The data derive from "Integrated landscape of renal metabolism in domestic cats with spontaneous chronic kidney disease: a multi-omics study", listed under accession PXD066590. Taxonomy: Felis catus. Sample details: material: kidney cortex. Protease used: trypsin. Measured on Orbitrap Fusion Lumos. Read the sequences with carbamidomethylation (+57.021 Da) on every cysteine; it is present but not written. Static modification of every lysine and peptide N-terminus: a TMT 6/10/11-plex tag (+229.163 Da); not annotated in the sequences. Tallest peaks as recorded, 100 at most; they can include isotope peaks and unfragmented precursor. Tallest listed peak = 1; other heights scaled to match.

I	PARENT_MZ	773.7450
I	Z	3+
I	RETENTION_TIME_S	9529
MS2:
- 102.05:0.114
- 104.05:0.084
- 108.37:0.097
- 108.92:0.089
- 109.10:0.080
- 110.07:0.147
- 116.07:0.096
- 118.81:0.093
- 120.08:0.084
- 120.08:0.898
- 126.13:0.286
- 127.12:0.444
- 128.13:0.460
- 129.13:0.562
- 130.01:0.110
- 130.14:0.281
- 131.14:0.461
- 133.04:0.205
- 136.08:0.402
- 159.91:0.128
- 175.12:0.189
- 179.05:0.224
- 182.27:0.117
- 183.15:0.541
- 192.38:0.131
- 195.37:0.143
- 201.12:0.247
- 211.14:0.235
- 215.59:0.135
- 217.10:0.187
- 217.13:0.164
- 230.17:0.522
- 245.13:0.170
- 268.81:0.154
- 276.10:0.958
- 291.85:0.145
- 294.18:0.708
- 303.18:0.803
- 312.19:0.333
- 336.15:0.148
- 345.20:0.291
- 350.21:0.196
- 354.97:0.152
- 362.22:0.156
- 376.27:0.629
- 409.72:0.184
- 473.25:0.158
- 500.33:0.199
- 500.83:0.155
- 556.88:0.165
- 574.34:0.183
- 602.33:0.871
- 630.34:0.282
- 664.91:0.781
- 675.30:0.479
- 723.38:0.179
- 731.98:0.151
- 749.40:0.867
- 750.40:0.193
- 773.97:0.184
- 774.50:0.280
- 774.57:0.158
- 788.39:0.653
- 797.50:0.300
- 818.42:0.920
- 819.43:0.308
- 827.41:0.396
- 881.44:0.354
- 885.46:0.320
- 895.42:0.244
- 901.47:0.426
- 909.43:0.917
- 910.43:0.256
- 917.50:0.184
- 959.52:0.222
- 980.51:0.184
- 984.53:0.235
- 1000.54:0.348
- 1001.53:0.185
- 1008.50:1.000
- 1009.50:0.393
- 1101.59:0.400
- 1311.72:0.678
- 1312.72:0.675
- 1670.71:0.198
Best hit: DSGLFCVPLTVLLEQDQR (0.99)
Matched intensity: 55%
Observed mass: 2318.213 Da
Order not fixed by the main ion series: S2-L4, P8-L9, E14-D16
Assignments:
175.12,y_1 +R
303.18,y_2 +Q
675.30,y_5 +EQD
788.39,y_6 +L
901.47,y_7 +L
1000.54,y_8 +V
1101.59,y_9 +T
1311.72,y_11 +PL
345.20,b_1 +D
602.33,b_4 +SGL
749.40,b_5 +F
909.43,b_6 +C
1008.50,b_7 +V
574.34,a_4
881.44,a_6
980.51,a_7
294.18,internal-PLT-H2O
312.19,internal-PLT
102.05,imm E
120.08,imm F
133.04,imm C(cam)
230.17,cleaved tag
126.13,reporter
127.12,reporter
128.13,reporter
129.13,reporter
130.14,reporter
131.14,reporter
750.40,b_5 M+1
910.43,b_6 M+1
1009.50,b_7 M+1
1312.72,y_11 M+1